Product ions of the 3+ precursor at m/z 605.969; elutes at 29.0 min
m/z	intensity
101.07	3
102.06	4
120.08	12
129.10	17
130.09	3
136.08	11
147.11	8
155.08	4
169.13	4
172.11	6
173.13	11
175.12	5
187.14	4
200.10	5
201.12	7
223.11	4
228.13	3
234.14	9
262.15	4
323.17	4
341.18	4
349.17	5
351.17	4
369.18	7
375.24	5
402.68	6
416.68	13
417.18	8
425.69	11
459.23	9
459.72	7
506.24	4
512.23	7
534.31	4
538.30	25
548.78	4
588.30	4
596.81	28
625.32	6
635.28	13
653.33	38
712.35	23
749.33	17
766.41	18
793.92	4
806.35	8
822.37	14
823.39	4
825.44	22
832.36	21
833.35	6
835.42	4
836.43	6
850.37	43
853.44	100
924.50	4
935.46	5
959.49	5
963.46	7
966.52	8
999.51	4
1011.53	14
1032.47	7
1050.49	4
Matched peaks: 175.12 = y1+, 262.15 = y2+, 375.24 = y3+, 538.30 = y4+, 653.33 = y5+, 766.41 = y6+, 853.44 = y7+, 966.52 = y8+, 506.24 = b4+, 635.28 = b5+, 749.33 = b6+, 850.37 = b7+, 425.69 = b7++, 963.46 = b8+, 1050.49 = b9+, 835.42 = y7-H2O+, 836.43 = y7-NH3+, 832.36 = b7-H2O+, 833.35 = b7-NH3+, 416.68 = b7-H2O++, 417.18 = b7-NH3++, 1032.47 = b9-H2O+, 822.37 = a7+, 935.46 = a8+, 173.13 = int IS-CO, 201.12 = int IS, 102.06 = immonium E, 136.08 = immonium Y
Ranked matches:
#1 GREYENTISIDYLSR	99%
Mods: none | Formula: C78H122N22O28 | Species: Cellulophaga lytica | Neutral mass: 1814.885 Da | Residues the ladder does not order: G1-Y4

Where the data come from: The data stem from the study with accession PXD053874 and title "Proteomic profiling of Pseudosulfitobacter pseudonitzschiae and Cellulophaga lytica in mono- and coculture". Species in the dataset: Cellulophaga lytica and Pseudosulfitobacter pseudonitzschiae. Conditions of this sample: material: cells from agar colonies; medium: RMAR agar (1.2% agar). The digestion used trypsin. Instrument and fragmentation method: Orbitrap Exploris 480, HCD.